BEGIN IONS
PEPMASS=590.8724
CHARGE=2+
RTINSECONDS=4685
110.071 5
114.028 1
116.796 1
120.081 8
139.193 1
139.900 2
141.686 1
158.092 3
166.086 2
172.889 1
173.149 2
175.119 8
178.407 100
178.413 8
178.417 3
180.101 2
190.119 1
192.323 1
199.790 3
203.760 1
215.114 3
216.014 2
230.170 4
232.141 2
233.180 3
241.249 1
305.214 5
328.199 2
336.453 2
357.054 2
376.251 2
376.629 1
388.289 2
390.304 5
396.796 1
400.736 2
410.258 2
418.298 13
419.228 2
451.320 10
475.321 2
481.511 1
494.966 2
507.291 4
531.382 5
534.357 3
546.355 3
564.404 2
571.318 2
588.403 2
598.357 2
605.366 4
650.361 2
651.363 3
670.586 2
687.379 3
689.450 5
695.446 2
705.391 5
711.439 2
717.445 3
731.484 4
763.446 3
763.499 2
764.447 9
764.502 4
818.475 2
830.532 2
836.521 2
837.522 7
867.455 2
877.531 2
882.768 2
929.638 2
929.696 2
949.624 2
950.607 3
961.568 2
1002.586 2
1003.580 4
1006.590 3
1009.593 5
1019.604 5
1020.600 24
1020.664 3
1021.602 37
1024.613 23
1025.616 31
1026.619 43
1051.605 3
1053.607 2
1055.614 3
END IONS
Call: (tmtpro)-ILGTFLGR
Match confidence: high, 90%
Formula: C49[13C]7H94N12[15N]2O13 | Theoretical neutral mass: 1179.7300 Da | Precursor mass error: +0.2 ppm | Share of listed intensity explained: 13% | Backbone bonds with an ion: 7 of 7 | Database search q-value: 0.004 | From protein: Ankyrin repeat and IBR domain-containing protein 1 (ANKIB1, Q9P2G1) | Position in protein: 61-68 | Protein's organism: Homo sapiens | Observed mass: 1179.730 Da
Peaks accounted for:
120.081  F immonium
158.092  y(1)-NH3
175.119  y(1)
215.114  y(2)-NH3
232.141  y(2)
305.214  cleaved tag
328.199  y(3)-NH3
390.304  a(1)
418.298  b(1)
531.382  b(2)
588.403  b(3)
650.361  y(6)
689.450  b(4)
763.446  y(7)
836.521  b(5)

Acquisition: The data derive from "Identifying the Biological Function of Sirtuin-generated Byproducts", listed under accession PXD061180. Species of origin: Homo sapiens. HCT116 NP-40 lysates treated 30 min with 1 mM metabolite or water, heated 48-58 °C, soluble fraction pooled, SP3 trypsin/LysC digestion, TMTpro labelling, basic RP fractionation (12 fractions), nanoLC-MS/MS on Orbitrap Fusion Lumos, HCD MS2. The protein sample was treated with trypsin for digestion. Instrument: Orbitrap Fusion Lumos; fragmentation: HCD.